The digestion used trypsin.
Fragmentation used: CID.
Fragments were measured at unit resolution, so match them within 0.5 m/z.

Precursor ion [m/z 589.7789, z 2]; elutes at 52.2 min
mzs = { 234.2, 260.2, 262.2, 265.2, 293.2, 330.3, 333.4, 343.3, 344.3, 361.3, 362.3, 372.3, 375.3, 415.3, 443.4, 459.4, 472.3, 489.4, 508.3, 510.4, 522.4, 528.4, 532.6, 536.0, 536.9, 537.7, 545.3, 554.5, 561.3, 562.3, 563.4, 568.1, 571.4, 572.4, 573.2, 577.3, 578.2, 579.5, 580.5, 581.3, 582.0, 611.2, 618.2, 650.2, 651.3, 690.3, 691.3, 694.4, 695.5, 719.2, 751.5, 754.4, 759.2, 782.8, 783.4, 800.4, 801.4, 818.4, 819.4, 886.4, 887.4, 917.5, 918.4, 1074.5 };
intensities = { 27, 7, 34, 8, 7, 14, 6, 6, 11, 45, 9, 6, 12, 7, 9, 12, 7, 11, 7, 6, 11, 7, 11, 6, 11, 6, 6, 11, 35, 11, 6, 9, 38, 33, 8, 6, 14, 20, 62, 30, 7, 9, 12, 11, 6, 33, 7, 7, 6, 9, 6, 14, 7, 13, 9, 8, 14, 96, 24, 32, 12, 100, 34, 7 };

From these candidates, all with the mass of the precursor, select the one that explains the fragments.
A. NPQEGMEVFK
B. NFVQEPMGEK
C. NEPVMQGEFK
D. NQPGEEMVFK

Candidate B, NFVQEPMGEK. Matches among the b and y ions: 2 for A, 11 for B, 2 for C and 2 for D.

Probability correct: 0.99
Assignments:
234.2	a2
262.2	b2
343.3	b3-18
361.3	b3
362.3	b3 isotope
459.4	y8^2+
472.3	b4-17
489.4	b4
561.3	y5
562.3	y5 isotope
580.5	precursor-18^2+
618.2	b5
690.3	y6
691.3	y6 isotope
800.4	y7-18
801.4	y7-17
818.4	y7
819.4	y7 isotope
886.4	b8-17
887.4	b8-17 isotope
917.5	y8
918.4	y8 isotope